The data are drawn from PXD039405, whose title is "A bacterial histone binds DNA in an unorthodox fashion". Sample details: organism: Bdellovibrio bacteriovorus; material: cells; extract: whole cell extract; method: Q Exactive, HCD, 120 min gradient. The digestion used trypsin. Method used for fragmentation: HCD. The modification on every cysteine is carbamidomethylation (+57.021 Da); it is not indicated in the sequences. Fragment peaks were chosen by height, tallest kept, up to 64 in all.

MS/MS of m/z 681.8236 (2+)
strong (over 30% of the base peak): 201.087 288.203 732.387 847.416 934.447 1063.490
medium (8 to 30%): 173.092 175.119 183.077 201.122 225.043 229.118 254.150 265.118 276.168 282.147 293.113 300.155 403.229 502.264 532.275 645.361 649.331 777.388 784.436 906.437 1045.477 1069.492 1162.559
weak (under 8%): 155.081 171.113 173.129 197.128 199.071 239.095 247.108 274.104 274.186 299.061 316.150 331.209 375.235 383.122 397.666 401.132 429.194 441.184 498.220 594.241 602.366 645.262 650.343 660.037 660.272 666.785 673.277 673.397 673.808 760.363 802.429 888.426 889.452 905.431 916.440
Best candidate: EAVESN[Deamidated]SIEDLR
Chance of being right: 0.99
Also possible: none
Modifications: deamidation on N6; Formula: C55H91N15O25; Calculated mass: 1361.6311 Da; Precursor error: +1.2 ppm; Matched intensity: 70%; Cleavages seen: 10 of 11; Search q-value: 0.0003
Fragment matches: AV internal at 171.113, a2 at 173.092, SI-CO internal at 173.129, y1 at 175.119, b2-H2O at 183.077, b2 at 201.087, SI internal at 201.122, VE internal at 229.118, b3-H2O at 282.147, y2 at 288.203, b3 at 300.155, VES internal at 316.150, y3 at 403.229, b4 at 429.194, b5-H2O at 498.220, y4 at 532.275, y5 at 645.361, y6 at 732.387, y7 at 847.416, y8-H2O at 916.440, y8 at 934.447, y9-H2O at 1045.477, y9 at 1063.490, y10 at 1162.559